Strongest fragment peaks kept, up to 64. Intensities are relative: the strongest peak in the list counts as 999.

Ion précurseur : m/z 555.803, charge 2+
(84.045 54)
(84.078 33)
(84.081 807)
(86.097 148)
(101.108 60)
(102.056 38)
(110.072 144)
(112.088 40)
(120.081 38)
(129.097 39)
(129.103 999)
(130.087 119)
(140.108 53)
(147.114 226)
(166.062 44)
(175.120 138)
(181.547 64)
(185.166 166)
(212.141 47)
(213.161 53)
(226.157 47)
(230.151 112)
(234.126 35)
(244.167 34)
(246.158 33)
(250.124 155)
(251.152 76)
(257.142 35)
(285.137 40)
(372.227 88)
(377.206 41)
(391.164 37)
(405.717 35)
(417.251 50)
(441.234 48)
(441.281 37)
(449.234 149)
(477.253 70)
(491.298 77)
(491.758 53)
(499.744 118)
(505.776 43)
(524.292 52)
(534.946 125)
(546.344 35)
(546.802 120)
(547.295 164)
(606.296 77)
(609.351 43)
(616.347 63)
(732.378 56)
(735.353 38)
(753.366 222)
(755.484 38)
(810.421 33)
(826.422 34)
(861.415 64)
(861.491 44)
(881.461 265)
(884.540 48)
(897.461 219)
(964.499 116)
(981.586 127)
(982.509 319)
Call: KTKFENLCK
Probability correct: 99%
Mods: none
Bonds covered: 7 of 8
Peak identities:
* 84.05 = immonium E-18
* 84.08 = immonium K-17
* 86.10 = immonium L/I
* 101.11 = a1
* 102.06 = immonium E
* 120.08 = immonium F
* 129.10 = y1-18
* 130.09 = y1-17
* 147.11 = y1
* 212.14 = b2-18
* 230.15 = b2
* 250.12 = y2
* 391.16 = int. FEN
* 441.23 = y7^2
* 477.25 = y4
* 491.76 = y8^2
* 546.80 = precursor-18^2
* 547.30 = precursor-17^2
* 606.30 = y5
* 616.35 = b5-18
* 735.35 = y6-18
* 753.37 = y6
* 861.49 = b7
* 881.46 = y7
* 964.50 = b8
* 982.51 = y8

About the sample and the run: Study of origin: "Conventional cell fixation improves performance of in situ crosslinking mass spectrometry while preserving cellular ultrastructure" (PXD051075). Species in the dataset: Escherichia coli and Homo sapiens. Recorded for this sample: strain: A549; material: cells; treatment: no fixation; dose: 1 mM labeling reagent; time: 30 min labeling; medium: Ham's F-12K with 10% FBS. Proteins were digested with trypsin. Precursors were fragmented using HCD; instrument: Orbitrap Eclipse.